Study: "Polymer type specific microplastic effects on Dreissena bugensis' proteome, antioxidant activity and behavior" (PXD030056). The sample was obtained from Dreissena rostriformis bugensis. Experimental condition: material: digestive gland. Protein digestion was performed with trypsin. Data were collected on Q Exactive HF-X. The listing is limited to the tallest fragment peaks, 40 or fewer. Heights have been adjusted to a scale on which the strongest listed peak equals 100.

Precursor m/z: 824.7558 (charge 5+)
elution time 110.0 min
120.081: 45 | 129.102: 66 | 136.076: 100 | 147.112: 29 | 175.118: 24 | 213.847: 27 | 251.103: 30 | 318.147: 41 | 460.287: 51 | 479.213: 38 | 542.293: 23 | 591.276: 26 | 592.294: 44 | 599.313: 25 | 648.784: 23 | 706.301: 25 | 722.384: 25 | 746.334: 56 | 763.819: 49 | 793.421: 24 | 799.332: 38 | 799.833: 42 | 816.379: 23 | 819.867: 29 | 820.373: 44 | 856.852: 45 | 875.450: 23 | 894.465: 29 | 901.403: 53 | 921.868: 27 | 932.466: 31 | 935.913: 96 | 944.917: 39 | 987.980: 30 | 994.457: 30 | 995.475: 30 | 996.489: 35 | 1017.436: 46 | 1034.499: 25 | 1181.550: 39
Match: GVTVDEHSISEAHEFYSYLQEDADDDGDDTDFGGQKK
Confidence: about even
Fragment annotation: y(1) at 147.112 | y(4) at 460.287 | y(9) at 995.475 | b(14)^2 at 746.334 | b(15)^2 at 819.867 | b(16)^2 at 901.403 | b(17)^2 at 944.917 | b(17)-H2O^2 at 935.913 | b(18)-H2O^2 at 1017.436 | a(2) at 129.102 | YS internal at 251.103 | Imm-F at 120.081 | Imm-Y at 136.076 | b(15)^2 iso1 at 820.373